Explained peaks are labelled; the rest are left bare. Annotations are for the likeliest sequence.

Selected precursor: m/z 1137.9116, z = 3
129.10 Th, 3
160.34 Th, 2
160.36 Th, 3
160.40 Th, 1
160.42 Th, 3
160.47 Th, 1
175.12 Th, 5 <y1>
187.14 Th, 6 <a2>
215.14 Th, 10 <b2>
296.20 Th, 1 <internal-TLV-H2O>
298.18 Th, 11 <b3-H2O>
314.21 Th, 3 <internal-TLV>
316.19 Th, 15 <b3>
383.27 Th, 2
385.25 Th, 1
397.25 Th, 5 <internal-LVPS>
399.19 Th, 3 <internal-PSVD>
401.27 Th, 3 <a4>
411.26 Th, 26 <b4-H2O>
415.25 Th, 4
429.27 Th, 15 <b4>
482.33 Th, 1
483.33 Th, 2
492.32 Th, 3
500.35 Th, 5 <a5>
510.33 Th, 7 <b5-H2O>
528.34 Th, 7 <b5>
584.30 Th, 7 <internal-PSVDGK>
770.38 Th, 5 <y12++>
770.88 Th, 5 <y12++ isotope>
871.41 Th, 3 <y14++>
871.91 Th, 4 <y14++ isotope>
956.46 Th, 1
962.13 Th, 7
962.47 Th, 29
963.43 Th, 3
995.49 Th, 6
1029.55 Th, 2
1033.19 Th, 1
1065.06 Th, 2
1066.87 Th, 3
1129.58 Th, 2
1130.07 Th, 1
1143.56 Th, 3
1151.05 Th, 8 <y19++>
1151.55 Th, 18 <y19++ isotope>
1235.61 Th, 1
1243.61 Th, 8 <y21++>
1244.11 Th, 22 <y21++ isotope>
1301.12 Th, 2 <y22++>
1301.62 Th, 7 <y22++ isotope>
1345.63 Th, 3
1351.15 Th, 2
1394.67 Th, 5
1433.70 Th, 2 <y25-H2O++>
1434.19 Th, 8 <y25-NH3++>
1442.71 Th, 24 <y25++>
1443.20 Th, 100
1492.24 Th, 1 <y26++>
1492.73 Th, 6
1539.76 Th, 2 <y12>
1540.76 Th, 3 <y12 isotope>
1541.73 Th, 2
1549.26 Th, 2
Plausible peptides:
#1 TLTLVPSVDGKPYALDSDGNCWRVYPFIER (0.90)
Modified residues: none
Elemental formula: C155H235N39O46S
Monoisotopic mass: 3410.6969 Da
Mass error: +4.7 ppm
Explained intensity: 55%
Bond coverage: 10 of 29
Species: Akkermansia muciniphila
Neutral mass: 3410.713 Da

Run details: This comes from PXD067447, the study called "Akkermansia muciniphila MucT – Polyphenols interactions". Species sampled: Akkermansia muciniphila ATCC BAA-835. The digestion used trypsin. The fragmentation method was HCD, and the measurements were made on Orbitrap Exploris 480.